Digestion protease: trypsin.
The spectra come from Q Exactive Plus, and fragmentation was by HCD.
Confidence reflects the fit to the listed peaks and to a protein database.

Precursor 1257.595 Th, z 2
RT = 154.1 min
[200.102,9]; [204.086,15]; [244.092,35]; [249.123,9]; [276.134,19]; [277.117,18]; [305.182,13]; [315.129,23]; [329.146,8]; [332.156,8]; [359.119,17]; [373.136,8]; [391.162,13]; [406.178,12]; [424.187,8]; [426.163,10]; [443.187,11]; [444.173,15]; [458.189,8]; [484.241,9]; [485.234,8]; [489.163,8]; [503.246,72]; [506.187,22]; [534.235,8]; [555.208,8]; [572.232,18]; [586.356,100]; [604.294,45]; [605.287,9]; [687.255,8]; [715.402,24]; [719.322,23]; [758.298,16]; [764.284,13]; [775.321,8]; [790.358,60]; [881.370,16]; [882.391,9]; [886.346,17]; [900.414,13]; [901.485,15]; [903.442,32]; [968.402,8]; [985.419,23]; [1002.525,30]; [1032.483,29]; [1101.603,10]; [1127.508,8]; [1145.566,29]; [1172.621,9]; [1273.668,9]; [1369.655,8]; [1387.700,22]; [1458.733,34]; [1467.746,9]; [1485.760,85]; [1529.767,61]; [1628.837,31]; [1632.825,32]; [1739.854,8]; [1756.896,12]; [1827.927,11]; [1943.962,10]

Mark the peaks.
QA internal 200.102
b2 244.092
b3 315.129
AQE internal 329.146
QED internal 373.136
b4-NH3 426.163
b4 443.187
AQED internal 444.173
y5-H2O 485.234
y5 503.246
b5-NH3 555.208
b5 572.232
y6 604.294
b6 687.255
y7 719.322
b7 758.298
y8 790.358
b8 886.346
y9 903.442
b9-NH3 968.402
b9 985.419
y10 1032.483
b11 1127.508
y11 1145.566
y13 1387.700
y14 1458.733
y15 1529.767
y16 1628.837
y17-NH3 1739.854
y17 1756.896
y18 1827.927

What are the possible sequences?
DQAQEDAQVAAEILEIADTPSGDK [99%]

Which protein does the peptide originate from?
Annexin A6 (Anxa6, P14824), residues 517 to 540.

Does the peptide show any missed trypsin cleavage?
No missed cleavages.

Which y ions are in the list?
y5, y6, y7, y8, y9, y10, y11, y13, y14, y15, y16, y17 and y18.

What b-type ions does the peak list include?
b2, b3, b4, b5, b6, b7, b8, b9 and b11.